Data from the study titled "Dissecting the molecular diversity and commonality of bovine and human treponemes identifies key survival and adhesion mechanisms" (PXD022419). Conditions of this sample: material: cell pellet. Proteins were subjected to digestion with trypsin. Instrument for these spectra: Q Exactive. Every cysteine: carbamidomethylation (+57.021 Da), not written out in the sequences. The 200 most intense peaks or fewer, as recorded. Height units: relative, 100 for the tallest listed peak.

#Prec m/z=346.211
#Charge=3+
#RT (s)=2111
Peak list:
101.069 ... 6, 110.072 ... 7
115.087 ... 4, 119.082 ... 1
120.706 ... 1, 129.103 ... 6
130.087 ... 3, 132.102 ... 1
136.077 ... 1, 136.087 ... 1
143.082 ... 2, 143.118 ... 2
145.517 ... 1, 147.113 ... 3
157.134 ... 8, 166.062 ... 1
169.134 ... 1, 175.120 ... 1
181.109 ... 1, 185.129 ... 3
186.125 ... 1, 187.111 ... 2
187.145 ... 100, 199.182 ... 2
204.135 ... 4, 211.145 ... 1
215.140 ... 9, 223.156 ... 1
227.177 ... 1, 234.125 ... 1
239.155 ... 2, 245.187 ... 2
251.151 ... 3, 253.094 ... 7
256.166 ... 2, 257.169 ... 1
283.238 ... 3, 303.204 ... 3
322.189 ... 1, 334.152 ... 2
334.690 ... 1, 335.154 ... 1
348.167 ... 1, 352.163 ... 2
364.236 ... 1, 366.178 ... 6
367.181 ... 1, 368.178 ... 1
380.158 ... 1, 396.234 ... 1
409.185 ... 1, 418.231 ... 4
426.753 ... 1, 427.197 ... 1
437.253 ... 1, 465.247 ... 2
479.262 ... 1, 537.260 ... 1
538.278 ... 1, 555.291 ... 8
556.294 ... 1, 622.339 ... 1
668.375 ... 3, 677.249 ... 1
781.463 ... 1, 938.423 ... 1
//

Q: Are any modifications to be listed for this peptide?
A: The answer is no.

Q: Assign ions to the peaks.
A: 147.113 [y1]; 204.135 [y2]; 303.204 [y3]; 418.231 [y4]; 555.291 [y5]; 668.375 [y6]; 334.690 [y6++]; 781.463 [y7]; 426.753 [y8++]; 185.129 [b2]; 256.166 [b3]; 129.103 [y1-H2O]; 130.087 [y1-NH3]; 186.125 [y2-H2O]; 187.111 [y2-NH3]; 157.134 [a2]; 352.163 [int(HDV)]; 364.236 [int(LLH)]; 366.178 [int(LHD)]; 409.185 [int(HDVG)]; 465.247 [int(LHDV)]; 479.262 [int(LLHD)]; 110.072 [immonium H]; 257.169 [b3 isotope]; 367.181 [int(LHD) isotope]; 556.294 [y5 isotope]

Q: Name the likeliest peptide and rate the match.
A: IAALLHDVGK, confident